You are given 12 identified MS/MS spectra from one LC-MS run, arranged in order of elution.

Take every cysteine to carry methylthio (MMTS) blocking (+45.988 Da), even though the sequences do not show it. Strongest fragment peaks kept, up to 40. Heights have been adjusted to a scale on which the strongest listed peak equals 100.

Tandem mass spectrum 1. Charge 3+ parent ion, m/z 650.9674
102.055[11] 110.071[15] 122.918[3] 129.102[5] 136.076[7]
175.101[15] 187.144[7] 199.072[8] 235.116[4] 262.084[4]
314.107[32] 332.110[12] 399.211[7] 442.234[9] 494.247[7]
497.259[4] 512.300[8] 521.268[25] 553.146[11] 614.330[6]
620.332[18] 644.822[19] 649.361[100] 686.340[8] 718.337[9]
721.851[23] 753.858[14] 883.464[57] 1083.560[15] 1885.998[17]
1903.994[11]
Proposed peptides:
#1 DSEIAM[Oxidation]GGYQPHHLSHR (confidence 0.99)
Chemical formula: C82H123N27O27S | Bond coverage: 8 of 16
Fragment annotation:
| m/z | ion |
|---|---|
| 649.361 | y5 |
| 883.464 | y7 |
| 644.822 | y11^2 |
| 110.071 | imm(H) |
| 753.858 | y13^2 |
| 332.110 | b3 |
| 102.055 | imm(E) |
| 718.337 | y12^2 |
| 442.234 | y7^2 |
| 512.300 | y4 |
| 686.340 | y12-CH4SO^2 |
| 399.211 | y3 |
| 136.076 | imm(Y) |
| 497.259 | y8-H2O^2 |
| 262.084 | internal M[Oxidation]GG |

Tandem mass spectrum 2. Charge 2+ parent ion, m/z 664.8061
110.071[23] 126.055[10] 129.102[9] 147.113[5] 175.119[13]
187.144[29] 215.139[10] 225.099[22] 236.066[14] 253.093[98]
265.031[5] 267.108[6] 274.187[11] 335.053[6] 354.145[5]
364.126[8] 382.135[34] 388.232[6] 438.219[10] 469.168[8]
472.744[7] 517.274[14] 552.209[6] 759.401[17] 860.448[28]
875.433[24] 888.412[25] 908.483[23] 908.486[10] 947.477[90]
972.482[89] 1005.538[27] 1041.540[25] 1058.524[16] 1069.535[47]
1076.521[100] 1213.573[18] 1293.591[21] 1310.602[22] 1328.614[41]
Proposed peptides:
#1 DHESTLEEVNR (confidence 0.99)
Chemical formula: C53H85N17O23 | Bond coverage: 8 of 10
Fragment annotation:
| m/z | ion |
|---|---|
| 1076.521 | y9 |
| 253.093 | b2 |
| 947.477 | y8 |
| 1328.614 | prec |
| 382.135 | b3 |
| 187.144 | internal TL-CO |
| 860.448 | y7 |
| 110.071 | imm(H) |
| 225.099 | a2 |
| 1213.573 | y10 |
| 759.401 | y6 |
| 517.274 | y4 |
| 175.119 | y1 |
| 215.139 | internal TL |
| 469.168 | b4 |
| 364.126 | b3-H2O |
| 267.108 | internal HE |
| 552.209 | b5-H2O |
| 388.232 | y3 |
| 354.145 | a3 |

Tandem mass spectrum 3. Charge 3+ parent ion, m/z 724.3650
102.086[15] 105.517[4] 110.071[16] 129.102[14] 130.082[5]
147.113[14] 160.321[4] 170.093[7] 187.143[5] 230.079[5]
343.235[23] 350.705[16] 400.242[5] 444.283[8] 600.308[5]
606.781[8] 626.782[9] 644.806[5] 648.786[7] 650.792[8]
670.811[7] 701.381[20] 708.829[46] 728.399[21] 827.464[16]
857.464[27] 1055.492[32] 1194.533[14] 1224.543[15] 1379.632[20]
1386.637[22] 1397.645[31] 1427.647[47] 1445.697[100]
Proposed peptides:
#1 KKEENVVENDEGVQETPVK (confidence 0.90)
Chemical formula: C91H151N25O36 | Bond coverage: 8 of 18
Fragment annotation:
| m/z | ion |
|---|---|
| 857.464 | y8 |
| 343.235 | y3 |
| 728.399 | b6 |
| 701.381 | y6 |
| 827.464 | b7 |
| 129.102 | b2^2 |
| 147.113 | y1 |
| 444.283 | y4 |

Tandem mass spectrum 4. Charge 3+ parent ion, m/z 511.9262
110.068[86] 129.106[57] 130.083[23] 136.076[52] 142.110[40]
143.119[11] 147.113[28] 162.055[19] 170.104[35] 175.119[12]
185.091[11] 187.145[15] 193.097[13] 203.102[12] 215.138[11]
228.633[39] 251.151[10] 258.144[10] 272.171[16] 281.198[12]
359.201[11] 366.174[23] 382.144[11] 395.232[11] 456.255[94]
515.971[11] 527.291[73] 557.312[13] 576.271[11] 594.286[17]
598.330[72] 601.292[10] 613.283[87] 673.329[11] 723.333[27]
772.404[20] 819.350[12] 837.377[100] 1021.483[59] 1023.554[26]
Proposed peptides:
#1 EVHVEENVAAPSPR (confidence 0.99)
Chemical formula: C65H104N20O23 | Bond coverage: 10 of 13
Fragment annotation:
| m/z | ion |
|---|---|
| 837.377 | b7 |
| 456.255 | y4 |
| 527.291 | y5 |
| 598.330 | y6 |
| 228.633 | y4^2 |
| 723.333 | b6 |
| 366.174 | b3 |
| 594.286 | b5 |
| 272.171 | y2 |
| 175.119 | y1 |
| 819.350 | b7-H2O |
| 576.271 | b5-H2O |
| 359.201 | y3 |
| 185.091 | internal PS |

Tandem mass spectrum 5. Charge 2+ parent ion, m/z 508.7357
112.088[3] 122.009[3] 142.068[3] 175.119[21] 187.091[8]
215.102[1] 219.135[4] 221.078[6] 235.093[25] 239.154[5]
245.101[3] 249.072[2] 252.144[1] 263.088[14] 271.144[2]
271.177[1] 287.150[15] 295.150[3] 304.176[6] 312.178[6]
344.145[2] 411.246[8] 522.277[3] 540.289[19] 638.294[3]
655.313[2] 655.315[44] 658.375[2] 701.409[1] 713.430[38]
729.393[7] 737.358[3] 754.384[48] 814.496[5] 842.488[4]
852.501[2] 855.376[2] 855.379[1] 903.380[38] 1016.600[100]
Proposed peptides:
#1 LCVDEVHR (confidence 0.99)
Chemical formula: C41H69N13O13S2 | Bond coverage: 7 of 7
Fragment annotation:
| m/z | ion |
|---|---|
| 754.384 | y6 |
| 655.315 | y5 |
| 903.380 | y7 |
| 235.093 | a2 |
| 175.119 | y1 |
| 540.289 | y4 |
| 263.088 | b2 |
| 411.246 | y3 |
| 221.078 | internal CV-CO |
| 312.178 | y2 |
| 112.088 | imm(R-NH3) |
| 638.294 | y5-NH3 |
| 295.150 | y2-NH3 |
| 737.358 | y6-NH3 |
| 522.277 | y4-H2O |
| 344.145 | b3-H2O |
| 249.072 | internal CV |
| 215.102 | internal VD |

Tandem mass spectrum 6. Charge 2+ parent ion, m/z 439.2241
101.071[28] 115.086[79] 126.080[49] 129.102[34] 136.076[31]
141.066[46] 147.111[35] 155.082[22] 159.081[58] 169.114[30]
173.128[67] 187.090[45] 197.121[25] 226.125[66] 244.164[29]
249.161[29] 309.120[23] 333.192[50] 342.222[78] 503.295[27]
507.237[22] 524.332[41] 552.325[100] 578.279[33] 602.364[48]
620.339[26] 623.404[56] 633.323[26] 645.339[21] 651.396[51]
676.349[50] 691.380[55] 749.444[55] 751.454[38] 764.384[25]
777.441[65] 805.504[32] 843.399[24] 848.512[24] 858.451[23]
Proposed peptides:
#1 ADASTVWK (confidence 0.90)
Chemical formula: C39H60N10O13 | Bond coverage: 4 of 7
Fragment annotation:
| m/z | ion |
|---|---|
| 691.380 | y6 |
| 333.192 | y2 |
| 147.111 | y1 |
| 129.102 | y1-H2O |
| 620.339 | y5 |

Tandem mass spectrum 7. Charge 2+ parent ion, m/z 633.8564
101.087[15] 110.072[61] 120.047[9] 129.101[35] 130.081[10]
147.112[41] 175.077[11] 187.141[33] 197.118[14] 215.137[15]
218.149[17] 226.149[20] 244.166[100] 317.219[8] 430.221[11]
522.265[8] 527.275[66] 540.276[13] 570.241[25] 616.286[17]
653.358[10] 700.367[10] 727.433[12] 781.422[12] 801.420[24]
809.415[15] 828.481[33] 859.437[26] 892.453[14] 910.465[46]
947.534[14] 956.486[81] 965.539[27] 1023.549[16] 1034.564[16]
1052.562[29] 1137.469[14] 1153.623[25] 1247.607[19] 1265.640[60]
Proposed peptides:
#1 ITSHTLQELPK (confidence 0.99)
Chemical formula: C56H95N15O18 | Bond coverage: 10 of 10 | Species: Arabidopsis thaliana
Fragment annotation:
| m/z | ion |
|---|---|
| 244.166 | y2 |
| 110.072 | imm(H) |
| 910.465 | b8 |
| 147.112 | y1 |
| 129.101 | y1-H2O |
| 187.141 | a2 |
| 828.481 | y7 |
| 1052.562 | y9 |
| 965.539 | y8 |
| 1153.623 | y10 |
| 1034.564 | y9-H2O |
| 1023.549 | b9 |
| 215.137 | b2 |
| 947.534 | y8-H2O |
| 892.453 | b8-H2O |
| 540.276 | b5 |
| 727.433 | y6 |
| 781.422 | b7 |
| 653.358 | b6 |
| 522.265 | b5-H2O |

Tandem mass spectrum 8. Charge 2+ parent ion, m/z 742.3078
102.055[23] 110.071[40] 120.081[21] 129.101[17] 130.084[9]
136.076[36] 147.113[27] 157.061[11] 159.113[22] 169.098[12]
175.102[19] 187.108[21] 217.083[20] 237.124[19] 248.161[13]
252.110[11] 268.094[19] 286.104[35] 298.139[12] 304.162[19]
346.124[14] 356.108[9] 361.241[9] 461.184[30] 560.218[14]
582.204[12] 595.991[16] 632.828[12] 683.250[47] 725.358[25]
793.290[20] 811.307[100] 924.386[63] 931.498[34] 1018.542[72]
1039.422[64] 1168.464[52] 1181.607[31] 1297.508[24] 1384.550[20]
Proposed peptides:
#1 VSEEDIQTCEER (confidence 0.99)
Chemical formula: C57H94N16O26S2 | Bond coverage: 9 of 11
Fragment annotation:
| m/z | ion |
|---|---|
| 811.307 | y6 |
| 1039.422 | y8 |
| 924.386 | y7 |
| 1168.464 | y9 |
| 683.250 | y5 |
| 1297.508 | y10 |
| 102.055 | imm(E) |
| 159.113 | a2 |
| 187.108 | b2 |
| 217.083 | internal SE |
| 1384.550 | y11 |
| 304.162 | y2 |
| 560.218 | b5 |
| 346.124 | internal SEE |
| 582.204 | y4 |
| 298.139 | b3-H2O |
| 169.098 | b2-H2O |

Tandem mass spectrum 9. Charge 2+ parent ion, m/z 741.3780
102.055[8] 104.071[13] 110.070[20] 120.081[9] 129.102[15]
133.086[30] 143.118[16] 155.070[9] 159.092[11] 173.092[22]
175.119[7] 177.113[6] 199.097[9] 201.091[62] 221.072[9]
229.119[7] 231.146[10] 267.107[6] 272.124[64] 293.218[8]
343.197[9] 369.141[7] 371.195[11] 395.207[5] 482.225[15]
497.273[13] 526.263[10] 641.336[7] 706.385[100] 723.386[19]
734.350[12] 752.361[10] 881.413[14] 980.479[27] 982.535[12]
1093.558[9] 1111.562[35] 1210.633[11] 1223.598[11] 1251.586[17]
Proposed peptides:
#1 AEAVEEDIKHEVL (confidence 0.99)
Chemical formula: C64H104N16O24 | Bond coverage: 5 of 12
Fragment annotation:
| m/z | ion |
|---|---|
| 272.124 | b3 |
| 1111.562 | y9 |
| 173.092 | a2 |
| 110.070 | imm(H) |
| 1251.586 | b11 |
| 482.225 | b5-H2O |
| 497.273 | y4 |
| 1210.633 | y10 |
| 1223.598 | a11 |
| 371.195 | b4 |
| 343.197 | a4 |
| 1093.558 | y9-H2O |
| 102.055 | imm(E) |
| 641.336 | y11^2 |
| 395.207 | internal KHE |

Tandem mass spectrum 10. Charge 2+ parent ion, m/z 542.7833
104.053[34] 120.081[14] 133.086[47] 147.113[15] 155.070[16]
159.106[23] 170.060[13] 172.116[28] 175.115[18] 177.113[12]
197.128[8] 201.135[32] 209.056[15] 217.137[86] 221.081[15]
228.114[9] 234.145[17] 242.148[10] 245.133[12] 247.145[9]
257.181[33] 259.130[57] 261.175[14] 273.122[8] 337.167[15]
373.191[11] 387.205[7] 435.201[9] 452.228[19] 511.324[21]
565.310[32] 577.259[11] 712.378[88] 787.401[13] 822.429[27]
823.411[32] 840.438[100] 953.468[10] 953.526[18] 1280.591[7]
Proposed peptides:
#1 MLQFINYR (confidence 0.99)
Chemical formula: C50H77N13O12S | Bond coverage: 5 of 7
Fragment annotation:
| m/z | ion |
|---|---|
| 840.438 | y6 |
| 712.378 | y5 |
| 217.137 | a2 |
| 104.053 | imm(M) |
| 565.310 | y4 |
| 823.411 | y6-NH3 |
| 452.228 | y3 |
| 953.526 | y7 |
| 120.081 | imm(F) |
| 245.133 | b2 |
| 373.191 | b3 |
| 435.201 | y3-NH3 |

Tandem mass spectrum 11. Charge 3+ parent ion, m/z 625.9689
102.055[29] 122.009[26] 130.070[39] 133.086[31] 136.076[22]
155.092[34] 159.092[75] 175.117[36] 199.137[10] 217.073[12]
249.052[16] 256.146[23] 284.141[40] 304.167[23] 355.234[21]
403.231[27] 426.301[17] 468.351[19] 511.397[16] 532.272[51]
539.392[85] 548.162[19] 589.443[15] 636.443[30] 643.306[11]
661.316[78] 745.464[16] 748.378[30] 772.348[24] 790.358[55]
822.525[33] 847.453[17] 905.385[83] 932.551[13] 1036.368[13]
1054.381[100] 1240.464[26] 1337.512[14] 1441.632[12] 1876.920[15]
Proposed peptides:
#1 KLILAPWCDEEEVER (confidence 0.99)
Chemical formula: C82H130N20O26S2 | Bond coverage: 10 of 14
Fragment annotation:
| m/z | ion |
|---|---|
| 1054.381 | y8 |
| 539.392 | b5 |
| 905.385 | y7 |
| 661.316 | y5 |
| 159.092 | imm(W) |
| 790.358 | y6 |
| 532.272 | y4 |
| 284.141 | internal PW |
| 175.117 | y1 |
| 822.525 | b7 |
| 636.443 | b6 |
| 102.055 | imm(E) |
| 403.231 | y3 |
| 1240.464 | y9 |
| 772.348 | y6-H2O |
| 256.146 | internal PW-CO |
| 548.162 | internal PWCD |
| 468.351 | b4 |
| 511.397 | a5 |
| 1337.512 | y10 |
| 1036.368 | y8-H2O |
| 643.306 | y5-H2O |

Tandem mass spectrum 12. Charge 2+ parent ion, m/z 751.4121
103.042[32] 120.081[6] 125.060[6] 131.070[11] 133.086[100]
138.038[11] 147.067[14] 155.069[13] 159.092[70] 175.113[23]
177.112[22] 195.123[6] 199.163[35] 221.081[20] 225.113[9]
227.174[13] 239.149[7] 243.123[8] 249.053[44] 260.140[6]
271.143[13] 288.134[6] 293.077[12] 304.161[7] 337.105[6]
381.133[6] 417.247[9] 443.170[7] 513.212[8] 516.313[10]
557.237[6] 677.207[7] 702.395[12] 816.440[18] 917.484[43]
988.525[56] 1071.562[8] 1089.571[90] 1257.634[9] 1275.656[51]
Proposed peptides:
#1 ILWTATNWVIER (confidence 0.99)
Chemical formula: C71H108N18O18 | Bond coverage: 9 of 11
Fragment annotation:
| m/z | ion |
|---|---|
| 1089.571 | y9 |
| 159.092 | imm(W) |
| 988.525 | y8 |
| 1275.656 | y10 |
| 917.484 | y7 |
| 816.440 | y6 |
| 227.174 | b2 |
| 702.395 | y5 |
| 516.313 | y4 |
| 1257.634 | y10-H2O |
| 417.247 | y3 |
| 1071.562 | y9-H2O |
| 304.161 | y2 |
| 260.140 | internal WT-CO |
| 288.134 | internal WT |

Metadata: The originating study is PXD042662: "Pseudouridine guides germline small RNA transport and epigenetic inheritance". The sample is from Arabidopsis thaliana. Protein digestion was performed with trypsin. What were the spectra measured on? Orbitrap Exploris 480.